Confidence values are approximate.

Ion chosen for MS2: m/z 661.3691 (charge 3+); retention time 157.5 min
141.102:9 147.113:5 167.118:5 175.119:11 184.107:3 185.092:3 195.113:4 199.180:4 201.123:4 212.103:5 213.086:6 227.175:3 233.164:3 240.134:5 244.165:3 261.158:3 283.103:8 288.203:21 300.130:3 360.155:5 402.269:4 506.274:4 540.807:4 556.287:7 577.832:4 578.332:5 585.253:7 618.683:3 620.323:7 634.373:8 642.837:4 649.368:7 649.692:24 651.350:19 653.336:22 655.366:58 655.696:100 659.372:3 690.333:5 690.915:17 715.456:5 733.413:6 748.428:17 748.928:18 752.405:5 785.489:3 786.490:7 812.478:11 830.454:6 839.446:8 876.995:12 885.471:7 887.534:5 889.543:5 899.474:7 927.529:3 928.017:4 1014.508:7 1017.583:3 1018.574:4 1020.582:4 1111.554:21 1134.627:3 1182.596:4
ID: QTEKDILLRPELEELR
ID confidence: 99%
Not ruled out: none
Modifications: none | Theoretical neutral mass: 1981.0844 Da | Precursor mass error: +0.5 ppm | Bond coverage: 11 of 15 | Species: Homo sapiens | Precursor neutral mass: 1981.085 Da
Interpreted peaks: 175.119 [y1 +R], 288.203 [y2 +L], 659.372 [y5 +LEE], 885.471 [y7 +PE], 577.832 [y9^2 +LR], 634.373 [y10^2 +L], 690.915 [y11^2 +I], 748.428 [y12^2 +D], 812.478 [y13^2 +K], 876.995 [y14^2 +E], 927.529 [y15^2 +T], 618.683 [y15^3], 212.103 [b2-H2O], 213.086 [b2-NH3], 585.253 [b5-NH3], 540.807 [b9-NH3^2], 839.446 [b14-NH3^2], 655.366 [prec-H2O^3], 655.696 [prec-NH3^3], 199.180 [int IL-CO], 227.175 [int IL], 578.332 [y9^2 isotope], 748.928 [y12^2 isotope]

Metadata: The sample is from Homo sapiens. Sample conditions: material: peripheral blood mononuclear cell nuclear extract; treatment: none (nuclear proteome); extract: nuclear extract, FASP digest; method: label-free, UPS2 spike-in. The peptide ions were fragmented by HCD.